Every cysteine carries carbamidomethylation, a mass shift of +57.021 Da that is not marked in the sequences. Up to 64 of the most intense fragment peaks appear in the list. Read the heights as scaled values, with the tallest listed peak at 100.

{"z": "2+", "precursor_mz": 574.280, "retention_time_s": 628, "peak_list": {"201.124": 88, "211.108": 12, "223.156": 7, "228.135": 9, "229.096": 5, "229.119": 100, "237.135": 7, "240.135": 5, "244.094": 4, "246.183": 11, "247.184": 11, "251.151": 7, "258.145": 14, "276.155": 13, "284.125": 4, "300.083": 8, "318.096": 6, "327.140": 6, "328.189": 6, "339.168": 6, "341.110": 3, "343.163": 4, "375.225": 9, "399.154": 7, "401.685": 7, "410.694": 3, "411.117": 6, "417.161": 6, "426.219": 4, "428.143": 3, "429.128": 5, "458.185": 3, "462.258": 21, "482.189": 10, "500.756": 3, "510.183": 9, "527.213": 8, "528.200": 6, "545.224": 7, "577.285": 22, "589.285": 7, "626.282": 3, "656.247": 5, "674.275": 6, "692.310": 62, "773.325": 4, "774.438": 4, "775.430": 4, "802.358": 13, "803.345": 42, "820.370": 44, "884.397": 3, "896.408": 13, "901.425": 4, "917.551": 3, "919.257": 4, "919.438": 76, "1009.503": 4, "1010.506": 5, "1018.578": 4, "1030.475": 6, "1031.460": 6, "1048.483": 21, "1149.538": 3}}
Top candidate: VEVQDDSVEK
Est. probability: 99%
Alternatives: -
Mods: none; Chemical formula: C47H78N12O21; Calculated monoisotopic mass: 1146.5404 Da; Source protein: Aldo-keto reductase AKR2E4-like (LOC113514035, A0ABM3N0R4); Protein positions: 54-63; Neutral mass: 1146.545 Da; Order not fixed by the main ion series: E9-K10
Assigned peaks:
276.155  y(2)
375.225  y(3)
462.258  y(4)
577.285  y(5)
692.310  y(6)
820.370  y(7)
919.438  y(8)
1048.483  y(9)
229.119  b(2)
328.189  b(3)
258.145  y(2)-H2O
802.358  y(7)-H2O
803.345  y(7)-NH3
401.685  y(7)-H2O^2
901.425  y(8)-H2O
1030.475  y(9)-H2O
1031.460  y(9)-NH3
211.108  b(2)-H2O
201.124  a(2)
228.135  VQ internal
244.094  QD internal
300.083  DDS-H2O internal
318.096  DDS internal
343.163  VQD internal
417.161  DDSV internal

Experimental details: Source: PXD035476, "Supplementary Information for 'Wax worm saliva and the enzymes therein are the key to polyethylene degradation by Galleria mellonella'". Organism of origin: Galleria mellonella. Sample details: material: saliva; time: larva; medium: beeswax. Proteins were proteolysed with trypsin. The mass spectrometer used for acquisition was Q Exactive HF.